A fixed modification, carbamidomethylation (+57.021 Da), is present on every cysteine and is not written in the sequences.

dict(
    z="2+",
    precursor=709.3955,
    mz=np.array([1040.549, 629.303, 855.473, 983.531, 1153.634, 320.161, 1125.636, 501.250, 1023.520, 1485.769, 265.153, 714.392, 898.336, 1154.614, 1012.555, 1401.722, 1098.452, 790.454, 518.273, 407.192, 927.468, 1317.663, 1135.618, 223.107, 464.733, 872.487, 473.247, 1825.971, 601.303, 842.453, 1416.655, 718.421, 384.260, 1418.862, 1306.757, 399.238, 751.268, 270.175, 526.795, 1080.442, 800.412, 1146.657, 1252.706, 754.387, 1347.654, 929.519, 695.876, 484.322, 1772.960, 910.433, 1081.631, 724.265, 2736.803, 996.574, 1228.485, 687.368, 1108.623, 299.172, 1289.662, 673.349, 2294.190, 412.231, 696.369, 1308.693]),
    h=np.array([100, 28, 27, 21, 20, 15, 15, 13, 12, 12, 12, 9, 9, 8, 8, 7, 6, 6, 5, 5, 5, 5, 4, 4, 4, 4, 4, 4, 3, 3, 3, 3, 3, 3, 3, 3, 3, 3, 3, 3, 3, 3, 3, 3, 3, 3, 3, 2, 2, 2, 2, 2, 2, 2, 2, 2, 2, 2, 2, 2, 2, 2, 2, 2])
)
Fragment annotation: 265.153 (y2 +VF) | 501.250 (b4) | 629.303 (b5 +Q) | 855.473 (b7 +IL) | 983.531 (b8 +Q) | 1040.549 (b9 +G) | 1153.634 (b10 +I) | 1252.706 (b11 +V) | 1023.520 (b9-NH3) | 1135.618 (b10-H2O) | 223.107 (a2) | 473.247 (a4) | 1012.555 (a9) | 1125.636 (a10) | 299.172 (int LQG)
Best match: SYLHQILQGIVF [very strong]
Elemental formula: C68H104N16O17 | Monoisotopic mass: 1416.7765 Da | Observed mass: 1416.776 Da | Cleavage: one end was not made by the enzyme | Order not shown by the fragments: S1-H4

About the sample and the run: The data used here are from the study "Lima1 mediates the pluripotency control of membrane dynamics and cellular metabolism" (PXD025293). Species of origin: Mus musculus. Sample details: treatment: proximity-dependent biotinylation of Lima1 interactors; extract: anti-biotin antibody enrichment of biotinylated peptides. Cleaved with trypsin. The data come from timsTOF Pro. Charge deconvolution was applied to those fragments whose charge was readable.